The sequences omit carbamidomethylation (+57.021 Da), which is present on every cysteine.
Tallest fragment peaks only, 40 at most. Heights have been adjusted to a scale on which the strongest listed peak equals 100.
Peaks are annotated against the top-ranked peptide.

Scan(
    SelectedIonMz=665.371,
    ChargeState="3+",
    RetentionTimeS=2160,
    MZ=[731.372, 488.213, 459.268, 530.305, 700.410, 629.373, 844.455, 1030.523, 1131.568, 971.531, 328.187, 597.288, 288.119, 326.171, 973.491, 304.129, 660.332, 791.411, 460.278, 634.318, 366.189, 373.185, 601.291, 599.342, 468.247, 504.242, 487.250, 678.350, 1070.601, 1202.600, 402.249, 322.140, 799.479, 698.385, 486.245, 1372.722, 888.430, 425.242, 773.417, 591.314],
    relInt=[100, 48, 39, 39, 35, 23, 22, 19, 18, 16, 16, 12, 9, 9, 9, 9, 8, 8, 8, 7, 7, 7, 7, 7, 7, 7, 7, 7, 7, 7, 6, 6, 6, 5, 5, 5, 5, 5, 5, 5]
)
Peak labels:
m/z 402.249: y4
m/z 459.268: y5 +G
m/z 530.305: y6 +A
m/z 629.373: y7 +V
m/z 700.410: y8 +A
m/z 799.479: y9 +V
m/z 971.531: y11 +GD
m/z 1070.601: y12 +V
m/z 698.385: y15(2+) +PEV
m/z 328.187: b3 +VDL
m/z 599.342: b6 +LSA
m/z 326.171: internal PEV
m/z 425.242: internal PEVV
m/z 597.288: internal PEVVGD
Candidate: VDLLSAPEVVGDVAVAGGVAR, probability 0.99
Modified residues: none | Cleavages seen: 10 of 20 | Species: Myxococcus xanthus | Stretches of unproven order: V1-L3, L4-A6, P7-V9, G11-D12, G18-R21
Probably mixed in: TVSSFVGLATGELPFQDPK, 3+, precursor 665.02. Ions: y4 487.250, y5 634.318, b7 678.350, y6 731.372, y7 844.455, y9 1030.523, y10 1131.568, y11 1202.600

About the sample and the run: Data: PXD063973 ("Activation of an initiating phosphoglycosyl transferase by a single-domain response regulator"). Species of origin: Myxococcus xanthus DK 1622. Digestion enzyme: trypsin. The measurements used Orbitrap Exploris 480 as the mass spectrometer and HCD for fragmentation.